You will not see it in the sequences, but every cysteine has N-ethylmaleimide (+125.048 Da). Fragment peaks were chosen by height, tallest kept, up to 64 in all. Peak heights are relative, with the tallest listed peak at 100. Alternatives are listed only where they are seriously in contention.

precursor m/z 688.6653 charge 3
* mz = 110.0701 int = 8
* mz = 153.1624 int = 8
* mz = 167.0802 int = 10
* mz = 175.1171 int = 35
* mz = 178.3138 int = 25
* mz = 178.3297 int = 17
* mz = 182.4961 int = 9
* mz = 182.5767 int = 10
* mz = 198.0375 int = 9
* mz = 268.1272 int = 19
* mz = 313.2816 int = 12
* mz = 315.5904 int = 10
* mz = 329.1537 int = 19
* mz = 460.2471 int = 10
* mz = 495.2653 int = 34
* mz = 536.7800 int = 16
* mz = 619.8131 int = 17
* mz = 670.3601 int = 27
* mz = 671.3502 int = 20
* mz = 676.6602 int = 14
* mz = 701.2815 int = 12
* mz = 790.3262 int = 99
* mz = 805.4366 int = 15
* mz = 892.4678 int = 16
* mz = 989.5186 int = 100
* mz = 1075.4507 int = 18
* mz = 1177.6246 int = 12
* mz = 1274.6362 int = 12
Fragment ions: 175.1171: y1; 805.4366: y7; 892.4678: y8; 989.5186: y9; 495.2653: y9 2+; 1274.6362: y12; 329.1537: b3; 790.3262: b8; 1075.4507: b11; 536.7800: y10-H2O 2+; 701.2815: b7-H2O
Possible peptides:
1. RGDSTDSAPSTPSSSEITIR, fairly high
PTMs: none
Precursor neutral mass: 2062.974 Da
Stretches of unproven order: R1-D3, S4-A8, P9-T11, S14-I19

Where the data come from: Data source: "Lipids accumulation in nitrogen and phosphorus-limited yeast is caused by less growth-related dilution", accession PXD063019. Organisms in this study: Yarrowia lipolytica and Rhodotorula toruloides. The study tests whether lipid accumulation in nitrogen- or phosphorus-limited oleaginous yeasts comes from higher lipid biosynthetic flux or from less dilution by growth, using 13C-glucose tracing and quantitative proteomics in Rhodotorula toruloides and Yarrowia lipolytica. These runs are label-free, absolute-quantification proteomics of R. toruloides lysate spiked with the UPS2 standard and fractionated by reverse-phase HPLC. Recorded for this sample: strain: IFO0880; material: cells; method: label-free data-dependent acquisition, Orbitrap Fusion Lumos. Protease for the digest: trypsin. For these spectra the fragmentation method was HCD.